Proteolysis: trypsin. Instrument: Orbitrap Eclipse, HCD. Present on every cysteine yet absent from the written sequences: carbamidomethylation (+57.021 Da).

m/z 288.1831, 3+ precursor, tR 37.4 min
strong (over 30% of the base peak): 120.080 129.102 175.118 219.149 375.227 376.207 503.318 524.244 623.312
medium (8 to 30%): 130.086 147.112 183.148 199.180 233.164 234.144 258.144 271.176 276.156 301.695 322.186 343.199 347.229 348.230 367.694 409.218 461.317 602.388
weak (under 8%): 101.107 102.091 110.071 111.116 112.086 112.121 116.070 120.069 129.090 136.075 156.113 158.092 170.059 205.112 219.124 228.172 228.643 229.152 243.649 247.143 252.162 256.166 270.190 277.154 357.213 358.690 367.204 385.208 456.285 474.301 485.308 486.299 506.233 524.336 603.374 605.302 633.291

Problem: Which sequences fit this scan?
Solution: LFVKVEK
Match confidence: near certain
Lower-ranked matches: nothing close

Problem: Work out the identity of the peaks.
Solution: 101.107 -> K immonium | 120.080 -> F immonium | 129.102 -> y1-H2O | 130.086 -> y1-NH3 | 147.112 -> y1 | 233.164 -> a2 | 243.649 -> y4-NH3++ | 252.162 -> y4++ | 258.144 -> y2-H2O | 276.156 -> y2 | 301.695 -> y5++ | 357.213 -> y3-H2O | 375.227 -> y3 | 456.285 -> int. VKVE | 485.308 -> y4-H2O | 486.299 -> y4-NH3 | 503.318 -> y4 | 602.388 -> y5

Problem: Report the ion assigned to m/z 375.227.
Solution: Peak at m/z 375.227, assigned y3: the last 3 residues (VEK), charge 1+.

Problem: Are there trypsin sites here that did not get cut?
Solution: Yes: after K4 (1 in all).

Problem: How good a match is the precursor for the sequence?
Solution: The calculated value is m/z 288.1847, and the resulting error is -5.7 ppm.